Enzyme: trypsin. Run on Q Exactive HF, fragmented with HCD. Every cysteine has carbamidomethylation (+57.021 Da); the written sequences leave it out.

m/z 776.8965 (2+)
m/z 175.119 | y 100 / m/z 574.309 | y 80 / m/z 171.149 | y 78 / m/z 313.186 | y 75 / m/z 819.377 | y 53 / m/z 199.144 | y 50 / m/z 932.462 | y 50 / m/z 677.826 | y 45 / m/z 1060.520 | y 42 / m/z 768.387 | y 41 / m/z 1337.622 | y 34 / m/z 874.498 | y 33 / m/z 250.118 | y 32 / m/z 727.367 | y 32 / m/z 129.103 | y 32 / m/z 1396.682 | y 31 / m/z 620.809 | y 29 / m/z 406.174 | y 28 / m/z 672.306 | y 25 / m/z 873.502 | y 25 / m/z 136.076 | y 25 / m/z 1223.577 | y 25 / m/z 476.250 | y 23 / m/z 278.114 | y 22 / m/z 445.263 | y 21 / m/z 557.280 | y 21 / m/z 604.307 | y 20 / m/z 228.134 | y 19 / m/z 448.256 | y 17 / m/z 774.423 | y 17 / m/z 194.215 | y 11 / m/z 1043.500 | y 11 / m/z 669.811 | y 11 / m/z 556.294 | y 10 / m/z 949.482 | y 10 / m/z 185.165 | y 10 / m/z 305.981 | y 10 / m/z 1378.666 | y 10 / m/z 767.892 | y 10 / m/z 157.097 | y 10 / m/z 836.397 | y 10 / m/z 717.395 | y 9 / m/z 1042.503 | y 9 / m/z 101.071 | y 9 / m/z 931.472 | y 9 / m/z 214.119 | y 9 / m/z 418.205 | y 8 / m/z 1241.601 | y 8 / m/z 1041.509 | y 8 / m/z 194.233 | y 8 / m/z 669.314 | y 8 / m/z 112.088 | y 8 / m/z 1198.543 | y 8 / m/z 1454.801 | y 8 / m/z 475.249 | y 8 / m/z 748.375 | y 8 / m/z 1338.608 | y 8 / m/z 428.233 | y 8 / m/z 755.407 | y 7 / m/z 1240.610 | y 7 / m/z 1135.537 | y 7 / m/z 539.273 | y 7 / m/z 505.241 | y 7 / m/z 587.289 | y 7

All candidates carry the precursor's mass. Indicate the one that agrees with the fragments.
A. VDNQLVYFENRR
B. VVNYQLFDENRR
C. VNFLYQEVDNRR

VVNYQLFDENRR, candidate B. b and y ions that find a matching peak: 5 for A, 17 for B and 5 for C.

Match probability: 0.99
Peak assignments: 175.12 = y1; 574.31 = y4; 171.15 = a2; 313.19 = b3; 819.38 = y6-NH3; 199.14 = b2; 932.46 = y7-NH3; 677.83 = y10^2; 1060.52 = y8-NH3; 768.39 = parent-NH3^2; 1337.62 = y10-NH3; 250.12 = int NY-CO; 727.37 = y11^2; 620.81 = y9^2; 406.17 = int NYQ; 672.31 = y5-NH3; 136.08 = imm. Y; 1223.58 = y9-NH3; 476.25 = b4; 278.11 = int NY; 445.26 = y3; 557.28 = y4-NH3; 604.31 = b5; 448.26 = a4; 669.81 = y10-NH3^2 13C; 556.29 = y4-H2O; 949.48 = y7; 1378.67 = b11; 767.89 = parent-H2O^2; 836.40 = y6; 717.40 = b6; 101.07 = imm. Q; 931.47 = y7-H2O; 214.12 = int VN; 669.31 = y10-NH3^2; 112.09 = imm. R-NH3; 475.25 = y7^2; 428.23 = y3-NH3; 1240.61 = y9; 539.27 = y8^2; 505.24 = int VNYQ; 587.29 = b5-NH3